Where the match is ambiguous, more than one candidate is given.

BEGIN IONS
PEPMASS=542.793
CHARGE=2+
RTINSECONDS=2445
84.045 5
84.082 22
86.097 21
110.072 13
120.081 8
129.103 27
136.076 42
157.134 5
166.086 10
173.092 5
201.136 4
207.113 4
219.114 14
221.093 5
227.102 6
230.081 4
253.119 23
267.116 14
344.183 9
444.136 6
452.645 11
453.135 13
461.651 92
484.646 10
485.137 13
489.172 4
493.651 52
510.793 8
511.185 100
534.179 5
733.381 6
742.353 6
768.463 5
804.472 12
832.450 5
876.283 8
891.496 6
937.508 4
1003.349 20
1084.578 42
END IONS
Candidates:
#1 KM(+15.99)TEKVVSF (90%)
Matched intensity: 20% | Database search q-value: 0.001 | Protein's organism: Homo sapiens | Neutral mass: 1083.571 Da | Residues whose order the peaks leave open: K1-V6
Matched peaks:
84.045 → imm(E-H2O)
84.082 → imm(K-NH3)
120.081 → imm(F)
166.086 → y1
253.119 → y2
510.793 → prec-CH4SO^2+
733.381 → b6
768.463 → b7-CH4SO
832.450 → b7
1084.578 → prec

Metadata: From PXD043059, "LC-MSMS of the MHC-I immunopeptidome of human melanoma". organism=Homo sapiens. Recorded for this sample: extract: MHC class I immunoprecipitated peptides. The peptides were measured without protease digestion. Tandem mass spectra were obtained on orbitrap.